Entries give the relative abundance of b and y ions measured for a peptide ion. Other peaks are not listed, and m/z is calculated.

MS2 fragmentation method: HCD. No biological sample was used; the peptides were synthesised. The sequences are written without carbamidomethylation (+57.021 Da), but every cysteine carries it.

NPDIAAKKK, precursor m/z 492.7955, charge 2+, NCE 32
147.113: 41 "y1", 212.103: 27 "b2",
275.208: 17 "y2", 327.130: 10 "b3",
387.248: 14 "y7^2", 435.774: 100 "y8^2",
474.340: 14 "y4", 545.377: 50 "y5",
658.461: 35 "y6", 773.488: 35 "y7"

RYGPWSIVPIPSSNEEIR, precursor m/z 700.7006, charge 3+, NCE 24
175.119: 1 "y1", 288.203: 3 "y2",
374.182: 5 "b6^2", 430.724: 19 "b7^2",
466.228: 86 "y8^2", 480.259: 31 "b8^2",
522.770: 1 "y9^2", 528.785: 21 "b9^2",
571.296: 28 "y10^2", 585.327: 3 "b10^2",
620.830: 7 "y11^2", 660.325: 4 "b5",
747.363: 22 "y6", 834.395: 5 "y7",
860.441: 54 "b7", 862.454: 4 "y15^2",
931.448: 100 "y8", 959.510: 64 "b8",
1044.532: 4 "y9", 1141.585: 83 "y10",
1169.647: 22 "b10", 1240.653: 2 "y11"

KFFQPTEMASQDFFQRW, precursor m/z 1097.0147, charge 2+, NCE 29
205.097: 40 "y1", 276.171: 27 "b2",
361.198: 13 "y2", 423.239: 20 "b3",
489.257: 67 "y3", 551.298: 60 "b4",
636.325: 20 "y4", 749.398: 7 "b6",
783.394: 100 "y5", 821.870: 67 "y13^2",
878.441: 20 "b7", 898.421: 27 "y6",
959.433: 7 "y15^2", 994.970: 33 "b16^2",
1026.479: 27 "y7", 1080.518: 13 "b9",
1113.511: 27 "y8", 1167.550: 13 "b10",
1184.548: 20 "y9", 1315.589: 27 "y10",
1410.636: 7 "b12", 1444.631: 13 "y11",
1642.732: 20 "y13"

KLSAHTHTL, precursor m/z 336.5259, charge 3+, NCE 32
132.102: 100 "y1", 233.150: 78 "y2",
242.186: 9 "b2", 269.161: 4 "b5^2",
304.661: 35 "y5^2", 329.218: 7 "b3",
370.208: 53 "y3", 383.696: 35 "y7^2",
388.214: 4 "b7^2", 400.255: 9 "b4",
440.238: 7 "y8^2", 471.256: 28 "y4",
537.314: 14 "b5", 608.315: 26 "y5",
638.362: 6 "b6", 679.352: 16 "y6",
766.384: 39 "y7"